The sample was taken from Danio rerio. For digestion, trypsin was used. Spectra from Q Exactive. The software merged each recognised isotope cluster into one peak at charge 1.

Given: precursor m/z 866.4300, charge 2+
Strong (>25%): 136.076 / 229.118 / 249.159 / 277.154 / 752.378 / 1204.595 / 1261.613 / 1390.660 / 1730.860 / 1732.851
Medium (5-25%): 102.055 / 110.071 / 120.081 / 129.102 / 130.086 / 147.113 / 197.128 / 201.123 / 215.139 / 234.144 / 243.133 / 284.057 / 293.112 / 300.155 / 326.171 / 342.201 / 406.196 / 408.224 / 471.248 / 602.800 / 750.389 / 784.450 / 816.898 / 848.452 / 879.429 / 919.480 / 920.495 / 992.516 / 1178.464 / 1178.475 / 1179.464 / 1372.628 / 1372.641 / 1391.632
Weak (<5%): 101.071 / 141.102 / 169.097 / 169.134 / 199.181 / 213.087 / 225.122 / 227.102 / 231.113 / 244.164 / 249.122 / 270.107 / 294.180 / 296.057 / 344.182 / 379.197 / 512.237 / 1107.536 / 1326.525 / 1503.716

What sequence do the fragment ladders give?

Neutral precursor mass: 1730.845 Da, from m/z 866.4300 at charge 2+.

Series: y; read from: C-terminus; start: water plus a proton (19.018):
y1 147.113: +128.095 = K
y2 294.180: +147.067 = F
y(n) 408.224: +114.044 = possibly N, or G + G
y(n) 750.389: +342.165 = tentatively R + W, order unknown
y(n) 879.429: +129.040 = E
y(n) 992.516: +113.087 = L/I
y(n) 1107.536: +115.020 = D
y(n) 1204.595: +97.059 = P
y(n) 1261.613: +57.018 = G
y(n) 1390.660: +129.047 = E
End of the y ladder to MH+: 341.19 = a gap that this step does not resolve

b ladder (N-terminus first), start = proton (1.007):
b2 229.118: +228.111 = tentatively D + L/I, or E + V, or M + P, order unknown
b3 342.201: +113.083 = L/I
b4 471.248: +129.047 = E

Sequence with mass gaps: [228.111]LEGPDLE[342.165][114.044]FK. Mass does not tell L from I, so L stands for either.

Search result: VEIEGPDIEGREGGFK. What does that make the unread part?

Gap 228.111 -> VE (228.111)
Gap 342.165 -> GRE (342.165)
Gap 114.044 -> GG (114.043)
The peptide's calculated mass is 1730.848 Da.

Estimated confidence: high
Annotated peaks: 1261.613 y12 | 229.118 b2 | 277.154 y2-NH3 | 1390.660 y13 | 1204.595 y11 | 752.378 y14^2 | 992.516 y9 | 147.113 y1 | 201.123 a2 | 129.102 y1-H2O | 750.389 y7 | 215.139 int(EI-CO) | 342.201 b3 | 1372.641 y13-H2O | 879.429 y8 | 243.133 int(EI) | 120.081 immonium F | 102.055 immonium E | 326.171 int(PDI) | 602.800 y11^2 | 130.086 y1-NH3 | 471.248 b4 | 300.155 int(IEG) | 408.224 y4 | 816.898 y15^2 | 270.107 int(GPD) | 213.087 int(PD) | 1107.536 y10 | 225.122 int(EI-H2O) | 294.180 y2 | 512.237 int(PDIEG)